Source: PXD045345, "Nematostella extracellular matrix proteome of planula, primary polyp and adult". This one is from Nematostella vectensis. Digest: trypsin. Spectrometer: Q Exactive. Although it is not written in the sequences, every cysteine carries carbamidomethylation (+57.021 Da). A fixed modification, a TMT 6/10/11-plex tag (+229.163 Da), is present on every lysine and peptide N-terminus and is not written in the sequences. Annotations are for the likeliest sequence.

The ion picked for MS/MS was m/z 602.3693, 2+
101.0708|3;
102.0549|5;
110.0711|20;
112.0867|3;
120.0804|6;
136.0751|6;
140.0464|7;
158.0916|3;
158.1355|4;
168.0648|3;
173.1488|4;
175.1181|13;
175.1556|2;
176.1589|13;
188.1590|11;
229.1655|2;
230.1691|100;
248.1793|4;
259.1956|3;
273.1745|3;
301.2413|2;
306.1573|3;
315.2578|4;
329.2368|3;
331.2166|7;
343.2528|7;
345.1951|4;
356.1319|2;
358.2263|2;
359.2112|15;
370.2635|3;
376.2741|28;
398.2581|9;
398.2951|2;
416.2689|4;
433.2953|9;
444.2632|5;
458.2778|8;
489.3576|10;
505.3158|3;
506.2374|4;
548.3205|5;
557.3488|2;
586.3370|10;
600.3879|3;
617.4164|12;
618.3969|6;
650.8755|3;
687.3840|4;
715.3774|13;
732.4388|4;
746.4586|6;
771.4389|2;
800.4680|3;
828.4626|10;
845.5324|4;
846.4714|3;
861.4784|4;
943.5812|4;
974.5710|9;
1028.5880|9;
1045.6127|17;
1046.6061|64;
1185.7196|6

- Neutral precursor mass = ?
  Computed: 1202.724 Da. Method: (m/z − 1.00728) × 2.

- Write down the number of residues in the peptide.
  Length: 7 residues.

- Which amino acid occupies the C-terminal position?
  Lysine (K)

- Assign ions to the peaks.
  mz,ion
376.2741,y1 +K
505.3158,y2 +E
618.3969,y3 +L
746.4586,y5 +AG
845.5324,y6 +V
359.2112,b1 +E
458.2778,b2 +V
586.3370,b4 +AG
828.4626,b6 +LE
600.3879,y3-H2O
331.2166,a1
800.4680,a6
102.0549,imm(E)
230.1691,tag ion

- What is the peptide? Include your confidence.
  EVAGLEK - 95%

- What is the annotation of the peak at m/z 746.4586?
  The annotation at m/z 746.4586 is y5, which stands for the last 5 residues (AGLEK), charge 1+.

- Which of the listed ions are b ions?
  b1, b2, b4 and b6.